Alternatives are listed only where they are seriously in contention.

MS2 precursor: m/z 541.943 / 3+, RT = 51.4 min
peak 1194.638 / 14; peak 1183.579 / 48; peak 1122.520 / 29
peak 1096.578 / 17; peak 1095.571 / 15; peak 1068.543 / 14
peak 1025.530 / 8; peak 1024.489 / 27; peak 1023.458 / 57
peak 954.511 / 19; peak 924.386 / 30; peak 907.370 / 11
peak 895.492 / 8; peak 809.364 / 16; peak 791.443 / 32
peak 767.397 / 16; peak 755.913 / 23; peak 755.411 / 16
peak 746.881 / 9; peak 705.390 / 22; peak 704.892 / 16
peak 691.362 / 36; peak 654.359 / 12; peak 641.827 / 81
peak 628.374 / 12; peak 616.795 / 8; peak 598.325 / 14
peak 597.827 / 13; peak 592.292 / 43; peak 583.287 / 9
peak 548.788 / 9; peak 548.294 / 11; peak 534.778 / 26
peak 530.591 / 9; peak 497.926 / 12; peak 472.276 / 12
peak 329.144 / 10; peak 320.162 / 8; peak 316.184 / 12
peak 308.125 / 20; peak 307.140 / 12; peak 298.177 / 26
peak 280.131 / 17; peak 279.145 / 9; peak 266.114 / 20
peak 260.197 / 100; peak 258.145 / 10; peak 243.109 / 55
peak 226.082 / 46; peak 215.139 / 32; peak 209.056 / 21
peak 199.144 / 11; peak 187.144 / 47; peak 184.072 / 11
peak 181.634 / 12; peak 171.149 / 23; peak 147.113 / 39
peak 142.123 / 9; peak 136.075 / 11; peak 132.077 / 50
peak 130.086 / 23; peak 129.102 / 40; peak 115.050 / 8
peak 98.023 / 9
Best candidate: NQVVDNYYRPDLK (prob. 0.99)
Mods: none
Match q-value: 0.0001
Measured neutral mass: 1622.807 Da
Termini: one end was not made by the enzyme
Residues whose order the peaks leave open: N1-Q2, P10-D11
Explained peaks:
| m/z | ion |
|---|---|
| 147.113 | y1 |
| 260.197 | y2 |
| 472.276 | y4 |
| 628.374 | y5 |
| 791.443 | y6 |
| 954.511 | y7 |
| 1068.543 | y8 |
| 534.778 | y8^2+ |
| 1183.579 | y9 |
| 592.292 | y9^2+ |
| 641.827 | y10^2+ |
| 691.362 | y11^2+ |
| 243.109 | b2 |
| 129.102 | y1-H2O |
| 130.086 | y1-NH3 |
| 583.287 | y9-H2O^2+ |
| 746.881 | y12-NH3^2+ |
| 226.082 | b2-NH3 |
| 616.795 | b10-NH3^2+ |
| 171.149 | internal VV-CO |
| 199.144 | internal VV |
| 329.144 | internal VDN |
| 136.075 | Imm-Y |

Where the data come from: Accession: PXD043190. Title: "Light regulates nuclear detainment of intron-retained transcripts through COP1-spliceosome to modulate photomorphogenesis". Taxon: Arabidopsis thaliana. The sample: genotype: DCS3 overexpression (HA tag); treatment: immunoprecipitation bait DCS3 (HA tag). Digestion protease: trypsin. Spectra were acquired by HCD fragmentation; the instrument was Orbitrap Fusion.